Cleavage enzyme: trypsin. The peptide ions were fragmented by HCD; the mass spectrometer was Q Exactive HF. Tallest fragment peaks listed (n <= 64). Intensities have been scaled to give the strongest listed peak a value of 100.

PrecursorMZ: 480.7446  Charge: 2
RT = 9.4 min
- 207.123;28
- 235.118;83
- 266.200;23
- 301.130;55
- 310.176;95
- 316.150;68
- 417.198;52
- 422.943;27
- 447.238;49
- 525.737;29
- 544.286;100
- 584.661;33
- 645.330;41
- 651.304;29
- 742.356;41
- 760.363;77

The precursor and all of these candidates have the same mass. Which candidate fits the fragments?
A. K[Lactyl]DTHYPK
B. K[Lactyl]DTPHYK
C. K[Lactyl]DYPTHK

(B)

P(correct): 90%
What each peak is: y4 (544.29) | y2 (310.18) | internal PH (235.12) | y6 (760.36) | b2 (316.15) | internal HY (301.13) | b3 (417.20) | y3 (447.24) | y6-H2O (742.36) | y5 (645.33) | b5 (651.30) | internal PH-CO (207.12)